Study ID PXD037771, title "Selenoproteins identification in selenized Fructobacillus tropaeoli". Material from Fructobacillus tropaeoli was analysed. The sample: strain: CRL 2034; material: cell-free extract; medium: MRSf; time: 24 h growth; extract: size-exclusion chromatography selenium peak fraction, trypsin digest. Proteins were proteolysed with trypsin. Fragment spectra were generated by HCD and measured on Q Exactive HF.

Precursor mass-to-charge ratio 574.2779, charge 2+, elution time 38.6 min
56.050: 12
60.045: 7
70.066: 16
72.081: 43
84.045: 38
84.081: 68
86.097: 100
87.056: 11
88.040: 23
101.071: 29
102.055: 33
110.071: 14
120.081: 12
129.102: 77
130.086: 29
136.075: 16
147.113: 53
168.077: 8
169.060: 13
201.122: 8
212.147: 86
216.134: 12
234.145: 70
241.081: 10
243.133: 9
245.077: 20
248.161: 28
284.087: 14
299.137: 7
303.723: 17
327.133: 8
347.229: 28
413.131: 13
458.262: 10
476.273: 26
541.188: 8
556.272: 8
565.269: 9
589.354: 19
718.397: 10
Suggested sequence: QGDEEIELSK (99%)
PTMs: none | Molecular formula: C47H78N12O21 | Calculated mass: 1146.5404 Da | Share of listed intensity explained: 72% | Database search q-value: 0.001 | Protein match: RNA polymerase sigma factor SigA (sigA, A0A3F3GWJ7) | Position in protein: 172-181 | Protein's organism: Fructobacillus tropaeoli | Measured neutral mass: 1146.541 Da | Termini: one end was not made by the enzyme | Order taken from the database: Q1-E4
Annotation:
56.050: 12 [none]
60.045: 7 [imm(S)]
70.066: 16 [none]
72.081: 43 [none]
84.045: 38 [imm(E-H2O)]
84.081: 68 [imm(K-NH3)]
86.097: 100 [imm(L/I)]
87.056: 11 [none]
88.040: 23 [imm(D)]
101.071: 29 [a1]
102.055: 33 [imm(E)]
110.071: 14 [none]
120.081: 12 [none]
129.102: 77 [y1-H2O]
130.086: 29 [y1-NH3]
136.075: 16 [none]
147.113: 53 [y1]
168.077: 8 [b2-H2O]
169.060: 13 [b2-NH3]
201.122: 8 [int. LS]
212.147: 86 [none]
216.134: 12 [y2-H2O]
234.145: 70 [y2]
241.081: 10 [none]
243.133: 9 [int. EI]
245.077: 20 [int. DE]
248.161: 28 [none]
284.087: 14 [b3-NH3]
299.137: 7 [none]
303.723: 17 [none]
327.133: 8 [none]
347.229: 28 [y3]
413.131: 13 [b4-NH3]
458.262: 10 [y4-H2O]
476.273: 26 [y4]
541.188: 8 [b5-H2O]
556.272: 8 [none]
565.269: 9 [precursor-H2O^2]
589.354: 19 [y5]
718.397: 10 [y6]